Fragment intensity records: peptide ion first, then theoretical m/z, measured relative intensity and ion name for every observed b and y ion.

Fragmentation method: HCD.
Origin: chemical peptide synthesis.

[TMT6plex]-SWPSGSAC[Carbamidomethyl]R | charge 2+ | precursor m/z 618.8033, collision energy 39
175.119 = 55 (y1); 317.202 = 100 (b1); 335.150 = 5 (y2); 367.666 = 3 (y7²⁺); 406.187 = 4 (y3);
460.706 = 1 (y8²⁺); 493.219 = 3 (y4); 503.282 = 60 (b2); 550.240 = 9 (y5); 600.334 = 2 (b3);
637.272 = 10 (y6); 687.366 = 9 (b4); 734.325 = 87 (y7); 744.388 = 11 (b5); 831.420 = 20 (b6);
902.457 = 15 (b7); 920.404 = 21 (y8); 1062.488 = 10 (b8)

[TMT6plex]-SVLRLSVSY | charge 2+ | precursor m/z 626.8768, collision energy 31
182.081 = 31 (y1); 269.113 = 77 (y2); 317.202 = 23 (b1); 343.232 = 43 (b4²⁺); 399.774 = 9 (b5²⁺);
416.271 = 20 (b2); 443.290 = 37 (b6²⁺); 492.824 = 46 (b7²⁺); 529.355 = 29 (b3); 536.340 = 100 (b8²⁺);
685.456 = 6 (b4); 724.399 = 9 (y6); 837.483 = 23 (y7); 885.572 = 6 (b6); 936.551 = 31 (y8);
984.640 = 11 (b7); 1071.672 = 6 (b8)

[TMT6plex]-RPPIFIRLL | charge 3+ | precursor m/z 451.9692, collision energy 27
132.102 = 26 (y1); 193.639 = 11 (b1²⁺); 245.186 = 16 (y2); 331.223 = 11 (y5²⁺); 347.234 = 14 (b4²⁺);
386.271 = 17 (b1); 401.287 = 13 (y3); 420.768 = 26 (b5²⁺); 436.292 = 7 (y7²⁺); 477.310 = 20 (b6²⁺);
484.818 = 45 (y8²⁺); 514.371 = 37 (y4); 661.440 = 100 (y5); 774.524 = 8 (y6); 871.576 = 5 (y7);
968.629 = 8 (y8)

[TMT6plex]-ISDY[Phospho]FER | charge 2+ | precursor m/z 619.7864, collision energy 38
175.119 = 100 (y1); 304.162 = 8 (y2); 343.254 = 42 (b1); 430.286 = 6 (b2); 451.230 = 7 (y3);
545.313 = 72 (b3); 694.260 = 39 (y4); 788.343 = 31 (b4); 809.287 = 3 (y5); 896.319 = 32 (y6);
935.411 = 16 (b5); 1064.454 = 31 (b6)

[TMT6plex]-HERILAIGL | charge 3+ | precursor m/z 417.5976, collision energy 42
132.102 = 75 (y1); 189.123 = 36 (y2); 248.639 = 1 (b2²⁺); 326.690 = 100 (b3²⁺); 367.229 = 14 (b1);
383.232 = 33 (b4²⁺); 439.774 = 64 (b5²⁺); 475.293 = 33 (b6²⁺); 496.272 = 12 (b2); 560.345 = 2 (b8²⁺);
652.373 = 6 (b3); 765.457 = 10 (b4); 878.541 = 11 (b5); 949.578 = 6 (b6)

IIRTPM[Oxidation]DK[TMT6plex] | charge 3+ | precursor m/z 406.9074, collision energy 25
227.175 = 5 (b2); 291.192 = 5 (b5²⁺); 364.710 = 3 (b6²⁺); 368.199 = 5 (y4²⁺); 376.276 = 17 (y1);
418.723 = 1 (y5²⁺); 484.324 = 4 (b4); 491.303 = 20 (y2); 496.773 = 98 (y6²⁺); 553.315 = 100 (y7²⁺);
638.338 = 2 (y3); 735.391 = 1 (y4)

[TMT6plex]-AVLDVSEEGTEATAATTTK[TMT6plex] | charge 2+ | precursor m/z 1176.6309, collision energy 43
301.207 = 77 (b1); 376.276 = 23 (y1); 400.276 = 56 (b2); 477.323 = 16 (y2); 513.360 = 20 (b3);
578.371 = 13 (y3); 628.387 = 100 (b4); 679.419 = 13 (y4); 727.455 = 16 (b5); 750.456 = 10 (y5);
814.487 = 9 (b6); 821.493 = 7 (y6); 922.541 = 5 (y7); 943.530 = 7 (b7); 993.578 = 3 (y8);
1072.572 = 5 (b8); 1122.620 = 1 (y9); 1129.594 = 2 (b9); 1230.641 = 1 (b10); 1280.690 = 1 (y11);
1359.684 = 2 (b11); 1430.721 = 1 (b12)

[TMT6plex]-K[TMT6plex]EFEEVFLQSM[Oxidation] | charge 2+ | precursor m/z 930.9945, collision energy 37
166.053 = 13 (y1); 253.085 = 21 (y2); 381.144 = 2 (y3); 494.228 = 1 (y4); 561.316 = 100 (b5²⁺);
587.428 = 8 (b1); 610.850 = 97 (b6²⁺); 684.384 = 82 (b7²⁺); 716.471 = 7 (b2); 740.926 = 22 (b8²⁺);
804.956 = 11 (b9²⁺); 848.472 = 1 (b10²⁺); 863.539 = 4 (b3); 992.582 = 13 (b4); 1121.624 = 43 (b5);
1220.693 = 28 (b6); 1367.761 = 23 (b7); 1480.845 = 8 (b8); 1608.904 = 2 (b9)

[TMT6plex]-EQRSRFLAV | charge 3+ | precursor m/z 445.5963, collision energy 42
118.086 = 89 (y1); 189.123 = 39 (y2); 322.190 = 29 (b3²⁺); 359.213 = 100 (b1); 365.706 = 11 (b4²⁺);
443.756 = 18 (b5²⁺); 487.271 = 54 (b2); 488.788 = 32 (y8²⁺); 517.291 = 11 (b6²⁺); 573.833 = 11 (b7²⁺);
692.409 = 18 (y6); 730.405 = 11 (b4)